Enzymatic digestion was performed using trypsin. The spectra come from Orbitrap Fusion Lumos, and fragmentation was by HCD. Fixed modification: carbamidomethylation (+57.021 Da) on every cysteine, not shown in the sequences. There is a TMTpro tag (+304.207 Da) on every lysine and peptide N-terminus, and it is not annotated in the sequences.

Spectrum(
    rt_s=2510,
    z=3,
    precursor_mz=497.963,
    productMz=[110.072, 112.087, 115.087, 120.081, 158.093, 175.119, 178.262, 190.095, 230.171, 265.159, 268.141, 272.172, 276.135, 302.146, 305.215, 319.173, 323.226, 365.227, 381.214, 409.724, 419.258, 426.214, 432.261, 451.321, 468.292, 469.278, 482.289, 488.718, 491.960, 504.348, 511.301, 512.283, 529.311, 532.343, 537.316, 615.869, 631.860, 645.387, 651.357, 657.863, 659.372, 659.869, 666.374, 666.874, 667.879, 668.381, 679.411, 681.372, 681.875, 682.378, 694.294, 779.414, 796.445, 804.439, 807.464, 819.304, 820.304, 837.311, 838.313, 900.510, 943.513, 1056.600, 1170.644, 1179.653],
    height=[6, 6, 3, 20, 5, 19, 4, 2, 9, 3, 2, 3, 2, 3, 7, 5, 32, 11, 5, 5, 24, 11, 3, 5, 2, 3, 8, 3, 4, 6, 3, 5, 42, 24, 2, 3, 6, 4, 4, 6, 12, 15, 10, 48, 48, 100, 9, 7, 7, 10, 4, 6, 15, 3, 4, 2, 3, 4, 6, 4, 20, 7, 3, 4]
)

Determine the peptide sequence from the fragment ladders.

Converting the precursor at m/z 497.963 (3+) to neutral mass gives 1490.867 Da.

The y series is read from the C-terminus and starts from water plus a proton (19.018):
y1 175.119: +156.101 = R
y3 319.173: +144.054 = tentatively G + S, order unknown
y4 432.261: +113.088 = L/I
y5 529.311: +97.050 = P
The whole peptide (MH+) lies 962.56 above the last y ion, matching a gap of unknown composition

b series | from N-terminus | start H+ (1.007):
b1 419.258: +418.251 = N with the terminal +304.21
b2 532.343: +113.085 = L/I
b3 679.411: +147.068 = F
b4 807.464: +128.053 = Q

The complement of y 529.311 lies 156.11 from b 807.464: R

Together the steps give NLFQRPL<144.054>R, with each open stretch written as its mass. Read L as L or I.

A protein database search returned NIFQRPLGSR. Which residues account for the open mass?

- GS: calculated 144.053, observed 144.054
The peptide's calculated mass is 1490.864 Da.

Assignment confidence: 99%
Fragment matches: 112.087 -> Imm-R-17 | 120.081 -> Imm-F | 158.093 -> y1-17 | 175.119 -> y1 | 265.159 -> y5^2 | 276.135 -> internal FQ | 302.146 -> y3-17 | 305.215 -> tag ion | 319.173 -> y3 | 419.258 -> b1 | 432.261 -> y4 | 482.289 -> b5^2 | 491.960 -> parent-18^3 | 504.348 -> a2 | 511.301 -> y5-18 | 512.283 -> y5-17 | 529.311 -> y5 | 532.343 -> b2 | 537.316 -> y9^2 | 615.869 -> b8^2 | 668.381 -> y6-17 | 679.411 -> b3 | 796.445 -> y7-17 | 807.464 -> b4 | 943.513 -> y8-17 | 1056.600 -> y9-17